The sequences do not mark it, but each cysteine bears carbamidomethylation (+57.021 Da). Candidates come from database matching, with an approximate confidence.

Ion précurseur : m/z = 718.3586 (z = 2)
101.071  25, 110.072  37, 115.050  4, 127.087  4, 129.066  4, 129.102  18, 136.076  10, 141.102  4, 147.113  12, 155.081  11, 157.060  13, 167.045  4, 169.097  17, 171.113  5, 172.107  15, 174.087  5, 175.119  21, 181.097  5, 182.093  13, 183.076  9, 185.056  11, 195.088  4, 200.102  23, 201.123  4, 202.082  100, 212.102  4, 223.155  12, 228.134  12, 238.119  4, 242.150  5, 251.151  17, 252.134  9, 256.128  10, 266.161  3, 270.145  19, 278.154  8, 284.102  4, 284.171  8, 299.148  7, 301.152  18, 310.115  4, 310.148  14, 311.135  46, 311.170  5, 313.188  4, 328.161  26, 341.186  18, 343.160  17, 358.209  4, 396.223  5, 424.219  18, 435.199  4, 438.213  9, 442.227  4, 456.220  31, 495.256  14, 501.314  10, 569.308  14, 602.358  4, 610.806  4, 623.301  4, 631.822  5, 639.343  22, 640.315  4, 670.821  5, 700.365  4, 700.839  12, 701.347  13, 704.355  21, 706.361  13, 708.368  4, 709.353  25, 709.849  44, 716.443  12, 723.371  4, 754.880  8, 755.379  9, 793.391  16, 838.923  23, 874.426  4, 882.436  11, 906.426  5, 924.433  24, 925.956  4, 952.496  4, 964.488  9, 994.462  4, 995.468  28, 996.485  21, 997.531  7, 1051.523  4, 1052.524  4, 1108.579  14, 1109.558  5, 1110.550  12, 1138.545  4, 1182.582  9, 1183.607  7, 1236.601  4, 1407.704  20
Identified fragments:
y1: 147.113
y2: 284.171
y4: 456.220
y5: 569.308
y6: 706.361
y7: 793.391
y8: 924.433
y9: 995.468
y11: 1236.601
b2: 200.102
b3: 328.161
y1-H2O: 129.102
y2-H2O: 266.161
y8-H2O: 906.426
b2-H2O: 182.093
b2-NH3: 183.076
b3-H2O: 310.148
b3-NH3: 311.135
b4-NH3: 424.219
b5-NH3: 495.256
a1: 101.071
a2: 172.107
precursor-H2O 2+: 709.353
precursor-NH3 2+: 709.849
int. N[+0.9840]GH: 310.115
int. AQL: 313.188
Imm-H: 110.072
Leading candidate: QAQLAMSHLN[+0.9840]GHK
Certainty: 99%
PTMs: deamidation on N10
Monoisotopic mass: 1434.7038 Da
Precursor mass error: -0.8 ppm
Matched intensity: 40%
Bond coverage: 10 of 12
Protein: Polypyrimidine tract-binding protein 1 (PTBP1, P26599)
Residues: 412-424
Organism: Homo sapiens
Observed mass: 1434.703 Da

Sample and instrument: The sample was prepared from Homo sapiens. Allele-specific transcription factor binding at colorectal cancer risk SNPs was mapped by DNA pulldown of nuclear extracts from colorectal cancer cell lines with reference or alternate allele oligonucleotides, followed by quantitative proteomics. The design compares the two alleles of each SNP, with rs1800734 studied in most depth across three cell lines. Conditions of this sample: strain: LoVo. Ion dissociation was performed by HCD.